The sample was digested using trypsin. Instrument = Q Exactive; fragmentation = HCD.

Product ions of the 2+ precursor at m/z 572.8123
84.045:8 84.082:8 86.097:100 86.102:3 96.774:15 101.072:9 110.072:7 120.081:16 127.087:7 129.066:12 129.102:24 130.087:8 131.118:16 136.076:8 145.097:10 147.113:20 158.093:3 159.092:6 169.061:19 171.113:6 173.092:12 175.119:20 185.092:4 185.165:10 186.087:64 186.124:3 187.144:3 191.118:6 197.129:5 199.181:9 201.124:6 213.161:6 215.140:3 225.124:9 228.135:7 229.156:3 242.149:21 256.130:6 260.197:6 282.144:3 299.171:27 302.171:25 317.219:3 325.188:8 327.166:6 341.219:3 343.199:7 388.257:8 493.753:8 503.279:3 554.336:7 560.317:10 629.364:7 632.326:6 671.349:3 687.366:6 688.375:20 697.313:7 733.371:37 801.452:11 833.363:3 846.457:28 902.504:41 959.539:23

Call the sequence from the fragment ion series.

The precursor at m/z 572.8123 with charge 2+ has a neutral mass of 1143.610 Da.

Reading the y ions from the C-terminus, with water plus a proton (19.018) as the start:
y1 147.113: +128.095 = K
y2 260.197: +113.084 = L/I
y3 317.219: +57.022 = G
y4 388.257: +71.038 = A
y5 503.279: +115.022 = D
y6 632.326: +129.047 = E
y7 733.371: +101.045 = T
y8 846.457: +113.086 = L/I
y9 959.539: +113.082 = L/I
Gap from the last y ion to MH+: 185.08 = a gap that could be A + N, or G + Q

In the b series, reading runs from the N-terminus and begins at a proton (1.007):
b2 186.087: +185.080 = a gap that could be A + N, or G + Q
b3 299.171: +113.084 = L/I

Reading, N- to C-terminus: (185.080 Da)LLTEDAGLK (unresolved stretches are given as masses). L stands for leucine or isoleucine, which have the same mass.

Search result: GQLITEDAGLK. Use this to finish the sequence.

GQ accounts for the 185.080 gap (calc. 185.080).
Whole peptide: calculated 1143.614 Da, measured 1143.610.

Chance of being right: 99%
Peak annotations:
147.113 y1
260.197 y2
317.219 y3
388.257 y4
503.279 y5
632.326 y6
733.371 y7
846.457 y8
959.539 y9
186.087 b2
299.171 b3
129.102 y1-18
130.087 y1-17
169.061 b2-17
282.144 b3-17
158.093 a2
129.066 internal AG
171.113 internal GL
187.144 internal IT-28
197.129 internal IT-18
215.140 internal IT
242.149 internal QL
84.045 imm E-18
84.082 imm K-17
86.097 imm L/I
101.072 imm Q